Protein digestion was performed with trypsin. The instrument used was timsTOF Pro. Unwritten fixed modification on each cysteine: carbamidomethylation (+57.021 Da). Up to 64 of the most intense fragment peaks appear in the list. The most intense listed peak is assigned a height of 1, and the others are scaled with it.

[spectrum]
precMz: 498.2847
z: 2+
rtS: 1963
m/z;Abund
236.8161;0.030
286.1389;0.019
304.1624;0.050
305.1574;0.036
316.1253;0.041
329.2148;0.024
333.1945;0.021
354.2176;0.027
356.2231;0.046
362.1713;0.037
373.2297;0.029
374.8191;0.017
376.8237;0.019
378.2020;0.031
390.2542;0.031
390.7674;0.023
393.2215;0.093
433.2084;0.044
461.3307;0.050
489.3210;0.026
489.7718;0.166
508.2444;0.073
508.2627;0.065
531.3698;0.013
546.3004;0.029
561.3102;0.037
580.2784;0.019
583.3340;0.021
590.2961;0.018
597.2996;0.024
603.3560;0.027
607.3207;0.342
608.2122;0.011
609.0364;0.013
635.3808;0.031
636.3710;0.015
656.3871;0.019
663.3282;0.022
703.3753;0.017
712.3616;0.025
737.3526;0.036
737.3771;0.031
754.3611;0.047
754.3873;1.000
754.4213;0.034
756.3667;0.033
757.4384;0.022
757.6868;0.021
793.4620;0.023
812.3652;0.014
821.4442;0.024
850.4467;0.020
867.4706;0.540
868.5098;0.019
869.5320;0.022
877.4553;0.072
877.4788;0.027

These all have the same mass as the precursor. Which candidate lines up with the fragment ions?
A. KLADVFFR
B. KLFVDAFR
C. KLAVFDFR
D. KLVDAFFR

Answer: B
Ion types: b and y; matched: 3 for A, 8 for B, 3 for C and 3 for D.

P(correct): 99%
Fragment annotation: 286.1389: int VDA, 304.1624: y5^2+, 305.1574: y2-17, 362.1713: int FVD, 393.2215: y3, 433.2084: int FVDA, 489.7718: prec-17^2+, 508.2444: y4, 590.2961: y5-17, 603.3560: b5, 607.3207: y5, 656.3871: b6-18, 737.3526: y6-17, 754.3873: y6, 793.4620: a7, 821.4442: b7, 850.4467: y7-17, 867.4706: y7